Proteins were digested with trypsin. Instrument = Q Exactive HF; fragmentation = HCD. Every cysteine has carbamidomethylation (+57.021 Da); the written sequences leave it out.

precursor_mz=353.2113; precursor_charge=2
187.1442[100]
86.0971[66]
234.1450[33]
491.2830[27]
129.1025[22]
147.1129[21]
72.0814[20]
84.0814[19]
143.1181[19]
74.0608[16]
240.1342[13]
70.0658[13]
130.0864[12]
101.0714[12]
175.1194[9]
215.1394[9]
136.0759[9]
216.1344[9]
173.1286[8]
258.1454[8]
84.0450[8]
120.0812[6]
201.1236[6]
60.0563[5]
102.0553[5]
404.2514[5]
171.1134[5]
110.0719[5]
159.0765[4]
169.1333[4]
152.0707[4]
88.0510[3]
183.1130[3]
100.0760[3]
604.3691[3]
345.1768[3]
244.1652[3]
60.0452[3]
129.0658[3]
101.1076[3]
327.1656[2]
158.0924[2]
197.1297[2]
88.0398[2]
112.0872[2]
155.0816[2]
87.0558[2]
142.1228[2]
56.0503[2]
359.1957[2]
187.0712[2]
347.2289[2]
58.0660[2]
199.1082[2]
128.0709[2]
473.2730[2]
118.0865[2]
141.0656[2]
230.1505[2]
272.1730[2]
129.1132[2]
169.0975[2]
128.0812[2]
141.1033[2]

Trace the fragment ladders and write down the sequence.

A neutral mass of 704.408 Da follows from the precursor at m/z 353.2113 with charge 2+.

y ions: C-terminus first, starting mass water plus a proton (19.018):
y1 147.1129: +128.0951 = K
y2 234.1450: +87.0321 = S
y3 347.2289: +113.0839 = L/I
y4 404.2514: +57.0225 = G
y5 491.2830: +87.0316 = S
y6 604.3691: +113.0861 = L/I
From the last y ion up to MH+: 101.05 = T

b ladder, read from the N-terminal end, beginning with a proton (1.007):
b2 215.1394: +214.1321 = a gap that could be L/I + T
b4 359.1957: +144.0563 = a gap that could be G + S
Gap between the last b ion and the whole peptide (MH+, less water): 328.21 = unidentified residues

The peptide assignment is TLSGISK, for which the calculated mass is 704.407 Da. Caveat: nothing in these steps tells L from I.

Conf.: secure
Peak annotations: 187.1442: a2; 86.0971: imm L/I; 234.1450: y2; 491.2830: y5; 129.1025: y1-H2O; 147.1129: y1; 84.0814: imm K-NH3; 143.1181: internal GI-CO; 74.0608: a1; 240.1342: internal LSG-H2O; 130.0864: y1-NH3; 215.1394: b2; 216.1344: y2-H2O; 173.1286: internal LS-CO; 258.1454: internal LSG; 201.1236: internal LS; 404.2514: y4; 171.1134: internal GI; 183.1130: internal LS-H2O; 604.3691: y6; 345.1768: internal SGIS; 60.0452: imm S; 101.1076: imm K; 197.1297: b2-H2O; 359.1957: b4; 347.2289: y3; 473.2730: y5-H2O